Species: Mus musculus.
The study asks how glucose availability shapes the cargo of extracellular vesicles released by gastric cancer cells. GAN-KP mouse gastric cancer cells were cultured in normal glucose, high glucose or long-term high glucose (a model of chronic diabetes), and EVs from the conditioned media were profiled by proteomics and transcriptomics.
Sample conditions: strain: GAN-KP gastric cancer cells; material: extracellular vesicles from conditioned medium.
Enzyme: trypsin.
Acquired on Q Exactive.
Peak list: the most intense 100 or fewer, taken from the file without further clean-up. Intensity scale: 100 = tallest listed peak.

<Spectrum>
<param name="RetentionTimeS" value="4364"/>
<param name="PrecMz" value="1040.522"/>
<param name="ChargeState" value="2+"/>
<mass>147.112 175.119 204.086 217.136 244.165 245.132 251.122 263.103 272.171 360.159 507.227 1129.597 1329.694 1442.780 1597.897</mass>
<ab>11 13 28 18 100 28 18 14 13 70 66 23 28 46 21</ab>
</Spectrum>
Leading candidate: MLDFMLEAVNNIKDAMPK, 90%
Molecular formula: C91H150N22O27S3; Monoisotopic mass: 2079.0203 Da; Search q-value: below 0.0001; Source protein: Polypeptide N-acetylgalactosaminyltransferase 3 (Galnt3, P70419); Location: 62-79; Species: Mus musculus; Measured neutral mass: 2079.029 Da; Order not fixed by the main ion series: M1-L2, E7-A8, V9-M16
Labelled peaks:
| m/z | ion |
|---|---|
| 147.112 | y1 |
| 244.165 | y2 |
| 1129.597 | y10 |
| 1329.694 | y12 |
| 1442.780 | y13 |
| 245.132 | b2 |
| 360.159 | b3 |
| 507.227 | b4 |
| 217.136 | a2 |
| 263.103 | int DF |